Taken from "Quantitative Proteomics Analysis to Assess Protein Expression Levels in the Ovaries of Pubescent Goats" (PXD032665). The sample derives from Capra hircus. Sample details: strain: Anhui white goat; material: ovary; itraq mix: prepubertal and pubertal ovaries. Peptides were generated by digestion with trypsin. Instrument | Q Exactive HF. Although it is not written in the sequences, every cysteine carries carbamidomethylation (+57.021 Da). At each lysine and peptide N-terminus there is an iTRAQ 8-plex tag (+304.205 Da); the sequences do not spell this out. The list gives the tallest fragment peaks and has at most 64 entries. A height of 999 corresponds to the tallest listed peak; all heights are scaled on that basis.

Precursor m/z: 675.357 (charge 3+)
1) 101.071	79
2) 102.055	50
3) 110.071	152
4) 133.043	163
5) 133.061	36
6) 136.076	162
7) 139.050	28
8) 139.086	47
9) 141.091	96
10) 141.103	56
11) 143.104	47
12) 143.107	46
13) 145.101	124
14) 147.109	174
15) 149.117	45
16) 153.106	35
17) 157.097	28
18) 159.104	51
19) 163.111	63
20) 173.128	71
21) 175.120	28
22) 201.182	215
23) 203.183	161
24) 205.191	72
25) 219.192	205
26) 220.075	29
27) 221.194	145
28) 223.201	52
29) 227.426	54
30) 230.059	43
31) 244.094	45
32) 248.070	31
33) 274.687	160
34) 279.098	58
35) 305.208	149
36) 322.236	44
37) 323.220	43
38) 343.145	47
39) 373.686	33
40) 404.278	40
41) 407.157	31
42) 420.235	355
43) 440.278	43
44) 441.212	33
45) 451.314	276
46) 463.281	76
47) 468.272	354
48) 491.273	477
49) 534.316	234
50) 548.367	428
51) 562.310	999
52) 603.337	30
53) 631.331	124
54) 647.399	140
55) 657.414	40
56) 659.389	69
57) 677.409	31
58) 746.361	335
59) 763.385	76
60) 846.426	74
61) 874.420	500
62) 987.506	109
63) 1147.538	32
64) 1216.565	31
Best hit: YYDQICSIEPK
Certainty: near certain, 99%
Molecular formula: C77[13C]14H142N20[15N]2O27S
Theoretical neutral mass: 2023.0546 Da
Matched intensity: 38%
Cleavages seen: 9 of 10
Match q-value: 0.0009
Neutral mass: 2023.049 Da
Ion assignments:
1) 101.071	79 imm. Q
2) 102.055	50 imm. E
3) 110.071	152 n/a
4) 133.043	163 imm. C(cam)
5) 133.061	36 n/a
6) 136.076	162 imm. Y
7) 139.050	28 n/a
8) 139.086	47 n/a
9) 141.091	96 n/a
10) 141.103	56 n/a
11) 143.104	47 n/a
12) 143.107	46 n/a
13) 145.101	124 n/a
14) 147.109	174 n/a
15) 149.117	45 n/a
16) 153.106	35 n/a
17) 157.097	28 n/a
18) 159.104	51 n/a
19) 163.111	63 n/a
20) 173.128	71 n/a
21) 175.120	28 n/a
22) 201.182	215 n/a
23) 203.183	161 n/a
24) 205.191	72 n/a
25) 219.192	205 n/a
26) 220.075	29 n/a
27) 221.194	145 n/a
28) 223.201	52 n/a
29) 227.426	54 n/a
30) 230.059	43 n/a
31) 244.094	45 n/a
32) 248.070	31 n/a
33) 274.687	160 y2++
34) 279.098	58 n/a
35) 305.208	149 whole tag
36) 322.236	44 n/a
37) 323.220	43 n/a
38) 343.145	47 n/a
39) 373.686	33 n/a
40) 404.278	40 n/a
41) 407.157	31 n/a
42) 420.235	355 n/a
43) 440.278	43 a1+
44) 441.212	33 n/a
45) 451.314	276 y1+
46) 463.281	76 n/a
47) 468.272	354 b1+
48) 491.273	477 n/a
49) 534.316	234 n/a
50) 548.367	428 y2+
51) 562.310	999 n/a
52) 603.337	30 a2+
53) 631.331	124 b2+
54) 647.399	140 n/a
55) 657.414	40 n/a
56) 659.389	69 n/a
57) 677.409	31 y3+
58) 746.361	335 b3+
59) 763.385	76 n/a
60) 846.426	74 a4+
61) 874.420	500 b4+
62) 987.506	109 b5+
63) 1147.538	32 b6+
64) 1216.565	31 n/a